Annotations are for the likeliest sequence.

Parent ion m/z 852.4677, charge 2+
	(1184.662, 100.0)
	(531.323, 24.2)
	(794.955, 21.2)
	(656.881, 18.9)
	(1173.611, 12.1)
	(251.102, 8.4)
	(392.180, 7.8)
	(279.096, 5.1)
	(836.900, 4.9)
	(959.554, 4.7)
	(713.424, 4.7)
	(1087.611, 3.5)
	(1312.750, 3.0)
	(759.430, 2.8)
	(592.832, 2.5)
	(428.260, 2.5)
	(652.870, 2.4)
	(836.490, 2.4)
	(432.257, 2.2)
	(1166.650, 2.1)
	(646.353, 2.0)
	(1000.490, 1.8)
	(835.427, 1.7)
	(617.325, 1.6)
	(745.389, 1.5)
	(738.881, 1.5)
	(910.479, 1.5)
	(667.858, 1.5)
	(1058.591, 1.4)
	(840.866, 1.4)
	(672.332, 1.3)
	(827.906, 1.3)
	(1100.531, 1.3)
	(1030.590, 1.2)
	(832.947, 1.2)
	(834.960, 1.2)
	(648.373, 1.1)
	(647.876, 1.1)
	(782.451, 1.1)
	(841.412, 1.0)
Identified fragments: 432.257 y4, 531.323 y5 +V, 646.353 y6 +D, 759.430 y7 +I, 959.554 y9 +TV, 1030.590 y10 +A, 1087.611 y11 +G, 1184.662 y12 +P, 592.832 y12++, 1312.750 y13 +K, 656.881 y13++, 713.424 y14++ +I, 794.955 y15++ +Y, 279.096 b2 +DY, 392.180 b3 +I, 617.325 b5 +KP, 745.389 b7 +GA, 1058.591 b10 +TVI, 1173.611 b11 +D, 1166.650 y12-H2O, 647.876 y13-H2O++, 648.373 y13-NH3++, 251.102 a2
Candidates, best first: {"DYIKPGATVIDVGISR": 0.99}
PTMs: none
Formula: C76H126N20O24
Calculated monoisotopic mass: 1702.9254 Da
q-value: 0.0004
Neutral mass: 1702.921 Da

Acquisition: Protease: trypsin. Precursors were fragmented using CID; instrument: LTQ Orbitrap Velos.